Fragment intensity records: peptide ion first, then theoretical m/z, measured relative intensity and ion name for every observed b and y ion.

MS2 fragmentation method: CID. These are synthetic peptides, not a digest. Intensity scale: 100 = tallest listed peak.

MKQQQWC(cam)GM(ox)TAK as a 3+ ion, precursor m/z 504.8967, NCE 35
```
218.150 : 2 = y2
258.634 : 2 = b4^2+
260.143 : 9 = b2
262.131 : 2 = y5^2+
319.198 : 3 = y3
322.663 : 6 = b5^2+
342.146 : 13 = y6^2+
388.201 : 10 = b3
415.703 : 25 = b6^2+
435.186 : 39 = y7^2+
466.233 : 3 = y4
495.718 : 14 = b7^2+
499.215 : 3 = y8^2+
516.260 : 7 = b4
523.254 : 54 = y5
524.229 : 13 = b8^2+
563.244 : 4 = y9^2+
597.746 : 2 = b9^2+
627.274 : 37 = y10^2+
644.318 : 14 = b5
648.270 : 2 = b10^2+
683.285 : 100 = y6
691.321 : 95 = y11^2+
830.398 : 3 = b6
869.364 : 18 = y7
```

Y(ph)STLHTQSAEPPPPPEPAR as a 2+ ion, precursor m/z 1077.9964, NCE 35
```
343.209 : 1 = y3
569.304 : 1 = y5
666.357 : 6 = y6
682.260 : 5 = b5
763.410 : 7 = y7
783.307 : 2 = b6
805.900 : 5 = y15^2+
860.462 : 8 = y8
862.442 : 1 = y16^2+
911.366 : 5 = b7
957.515 : 100 = y9
998.398 : 1 = b8
1086.558 : 2 = y10
1157.595 : 4 = y11
1198.478 : 67 = b10
1244.627 : 7 = y12
1295.530 : 4 = b11
1372.686 : 3 = y13
1392.583 : 3 = b12
1473.733 : 8 = y14
1489.636 : 3 = b13
1812.784 : 2 = b16
1980.874 : 1 = b18
```

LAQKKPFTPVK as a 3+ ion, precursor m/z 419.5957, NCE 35
```
147.113 : 3 = y1
185.128 : 22 = b2
285.192 : 1 = b5^2+
313.187 : 4 = b3
343.234 : 4 = y3
344.705 : 1 = y6^2+
407.253 : 30 = b7^2+
408.753 : 16 = y7^2+
441.282 : 2 = b4
457.777 : 14 = b8^2+
472.800 : 17 = y8^2+
536.829 : 100 = y9^2+
555.837 : 4 = b10^2+
569.377 : 1 = b5
572.348 : 58 = y10^2+
816.498 : 6 = y7
```

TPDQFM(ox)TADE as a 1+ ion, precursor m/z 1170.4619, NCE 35
```
435.172 : 5 = y4
442.193 : 6 = b4
582.208 : 10 = y5
589.262 : 10 = b5
729.276 : 9 = y6
736.297 : 14 = b6
837.345 : 11 = b7
857.335 : 10 = y7
908.382 : 24 = b8
972.362 : 3 = y8
1023.409 : 100 = b9
1069.414 : 7 = y9
```

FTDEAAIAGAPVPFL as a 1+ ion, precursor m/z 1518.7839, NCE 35
```
572.344 : 15 = y5
635.267 : 2 = b6
643.381 : 6 = y6
700.403 : 13 = y7
748.351 : 5 = b7
771.440 : 26 = y8
819.388 : 9 = b8
876.410 : 11 = b9
884.524 : 7 = y9
947.447 : 100 = b10
955.561 : 4 = y10
1026.598 : 2 = y11
1044.500 : 3 = b11
1143.568 : 77 = b12
1155.641 : 1 = y12
1240.621 : 1 = b13
1387.689 : 28 = b14
```

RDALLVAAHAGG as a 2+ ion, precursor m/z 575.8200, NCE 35
```
272.135 : 2 = b2
334.708 : 1 = b6^2+
341.157 : 9 = y4
370.227 : 6 = b7^2+
405.745 : 4 = b8^2+
412.194 : 5 = y5
456.257 : 2 = b4
474.275 : 100 = b9^2+
483.231 : 10 = y6
509.793 : 99 = b10^2+
538.304 : 38 = b11^2+
569.341 : 5 = b5
582.299 : 1 = y7
668.409 : 18 = b6
695.383 : 2 = y8
739.446 : 14 = b7
810.483 : 65 = b8
879.505 : 2 = y10
947.542 : 4 = b9
```

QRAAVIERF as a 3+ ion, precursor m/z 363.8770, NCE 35
```
166.086 : 5 = y1
214.124 : 6 = b4^2+
226.119 : 2 = y3^2+
263.658 : 46 = b5^2+
282.661 : 100 = y4^2+
320.200 : 31 = b6^2+
322.187 : 8 = y2
332.195 : 13 = y5^2+
356.204 : 3 = b3
384.722 : 4 = b7^2+
427.241 : 44 = b4
451.230 : 88 = y3
462.772 : 8 = b8^2+
481.283 : 2 = y8^2+
526.310 : 74 = b5
564.314 : 79 = y4
639.394 : 2 = b6
663.382 : 3 = y5
```